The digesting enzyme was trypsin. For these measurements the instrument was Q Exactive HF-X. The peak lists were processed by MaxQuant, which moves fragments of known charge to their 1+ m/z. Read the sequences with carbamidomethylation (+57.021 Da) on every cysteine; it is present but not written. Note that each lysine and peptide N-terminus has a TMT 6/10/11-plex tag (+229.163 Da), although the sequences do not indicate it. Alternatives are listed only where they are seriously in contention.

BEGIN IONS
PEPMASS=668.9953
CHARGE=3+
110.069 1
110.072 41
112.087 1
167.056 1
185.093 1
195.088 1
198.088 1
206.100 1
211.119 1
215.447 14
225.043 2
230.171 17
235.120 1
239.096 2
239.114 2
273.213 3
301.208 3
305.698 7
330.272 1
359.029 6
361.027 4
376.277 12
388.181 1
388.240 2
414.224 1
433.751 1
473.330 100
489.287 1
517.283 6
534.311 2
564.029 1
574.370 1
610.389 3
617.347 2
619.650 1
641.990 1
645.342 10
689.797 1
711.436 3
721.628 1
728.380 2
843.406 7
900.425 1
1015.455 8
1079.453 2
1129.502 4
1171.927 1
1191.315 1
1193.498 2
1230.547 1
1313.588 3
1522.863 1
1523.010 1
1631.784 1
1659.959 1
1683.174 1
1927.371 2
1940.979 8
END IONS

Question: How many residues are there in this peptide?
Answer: The peptide is 14 residues long.

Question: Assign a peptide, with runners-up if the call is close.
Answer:
1. ASEQM(+15.99)DGDNTTHPK, 99%

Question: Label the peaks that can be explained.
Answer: 110.072 [immonium H], 211.119 [TH-CO internal], 230.171 [whole tag], 235.120 [HP internal], 239.114 [TH internal], 273.213 [a1], 301.208 [b1], 305.698 [y3^2+], 376.277 [y1], 388.240 [b2], 473.330 [y2], 489.287 [a3], 517.283 [b3], 610.389 [y3], 617.347 [a4], 645.342 [b4], 711.436 [y4], 728.380 [b5-CH4SO], 843.406 [b6-CH4SO], 900.425 [b7-CH4SO], 1015.455 [b8-CH4SO], 1079.453 [b8], 1129.502 [b9-CH4SO], 1193.498 [b9], 1230.547 [b10-CH4SO]